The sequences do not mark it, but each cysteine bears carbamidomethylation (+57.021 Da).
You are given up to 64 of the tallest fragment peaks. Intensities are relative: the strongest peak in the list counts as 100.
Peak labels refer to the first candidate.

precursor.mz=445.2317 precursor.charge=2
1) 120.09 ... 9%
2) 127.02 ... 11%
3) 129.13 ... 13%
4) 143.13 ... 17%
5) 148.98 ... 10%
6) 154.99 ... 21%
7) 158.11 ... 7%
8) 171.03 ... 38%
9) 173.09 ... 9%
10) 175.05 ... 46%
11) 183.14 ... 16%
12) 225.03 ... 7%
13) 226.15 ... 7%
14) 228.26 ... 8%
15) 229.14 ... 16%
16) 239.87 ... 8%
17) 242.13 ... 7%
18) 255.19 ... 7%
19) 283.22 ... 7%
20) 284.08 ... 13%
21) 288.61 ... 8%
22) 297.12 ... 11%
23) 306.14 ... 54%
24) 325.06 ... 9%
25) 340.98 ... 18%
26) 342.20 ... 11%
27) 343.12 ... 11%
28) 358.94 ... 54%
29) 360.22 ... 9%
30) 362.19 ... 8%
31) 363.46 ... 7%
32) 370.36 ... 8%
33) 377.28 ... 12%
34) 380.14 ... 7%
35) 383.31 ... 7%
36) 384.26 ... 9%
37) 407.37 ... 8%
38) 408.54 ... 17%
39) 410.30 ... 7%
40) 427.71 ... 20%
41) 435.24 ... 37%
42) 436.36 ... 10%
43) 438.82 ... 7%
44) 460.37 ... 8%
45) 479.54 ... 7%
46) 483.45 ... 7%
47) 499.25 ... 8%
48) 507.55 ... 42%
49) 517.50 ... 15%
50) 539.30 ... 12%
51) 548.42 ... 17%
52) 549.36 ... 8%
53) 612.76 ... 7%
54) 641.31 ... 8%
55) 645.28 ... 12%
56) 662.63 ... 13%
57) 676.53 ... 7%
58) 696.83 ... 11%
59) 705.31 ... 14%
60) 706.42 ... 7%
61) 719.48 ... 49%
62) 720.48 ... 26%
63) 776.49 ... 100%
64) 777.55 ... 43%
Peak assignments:
y1 +R 175.05
y2 +M 306.14
y3 +E 435.24
y4 +L 548.42
y5 +N 662.63
y6 +G 719.48
y6^2+ 360.22
y7 +G 776.49
b2 +LG 171.03
b3 +G 228.26
y1-17 158.11
a2 143.13
y4 13C 549.36
y6 13C 720.48
y7 13C 777.55
Best hit: LGGNLEMR
Probability: 0.99
Formula: C36H64N12O12S | Calculated mass: 888.4487 Da | Mass error: +0.1 ppm | Share of listed intensity explained: 45% | Cleavages seen: 7 of 7 | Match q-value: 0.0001 | Protein: Protein translocase subunit SecA (secA, B7KUB4) | Organism: Methylorubrum extorquens | Precursor neutral mass: 888.449 Da | Residues whose order the peaks leave open: none

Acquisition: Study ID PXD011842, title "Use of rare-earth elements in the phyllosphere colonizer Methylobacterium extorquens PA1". Sampled organism(s): Methylorubrum extorquens PA1. Sample conditions: strain: PA1; material: bacterial cells. Digestion enzyme: trypsin. These are HCD spectra acquired on Orbitrap Fusion. Fragments were measured at unit resolution, so match them within 0.5 m/z.